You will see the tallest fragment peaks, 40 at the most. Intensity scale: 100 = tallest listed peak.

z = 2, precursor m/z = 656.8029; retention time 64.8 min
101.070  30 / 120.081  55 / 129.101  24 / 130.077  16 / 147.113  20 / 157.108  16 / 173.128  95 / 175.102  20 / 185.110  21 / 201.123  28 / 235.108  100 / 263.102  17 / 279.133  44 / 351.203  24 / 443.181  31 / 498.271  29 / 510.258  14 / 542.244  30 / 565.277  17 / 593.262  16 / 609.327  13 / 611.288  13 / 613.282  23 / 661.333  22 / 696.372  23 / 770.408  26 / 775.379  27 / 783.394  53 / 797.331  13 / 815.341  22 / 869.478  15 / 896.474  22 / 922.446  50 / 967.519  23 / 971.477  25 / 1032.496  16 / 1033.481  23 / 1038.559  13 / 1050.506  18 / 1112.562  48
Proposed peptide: DFQFNYFGFK (99%)
PTMs: none; Elemental formula: C66H81N13O16; Monoisotopic mass: 1311.5924 Da; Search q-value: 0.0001; Residues whose order the peaks leave open: D1-F2, G8-F9
Fragment matches:
147.11	y1+
351.20	y3+
498.27	y4+
661.33	y5+
775.38	y6+
922.45	y7+
1050.51	y8+
263.10	b2+
815.34	b6+
129.10	y1-H2O+
1033.48	y8-NH3+
797.33	b6-H2O+
235.11	a2+
101.07	immonium Q
120.08	immonium F

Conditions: Digestion protease: trypsin.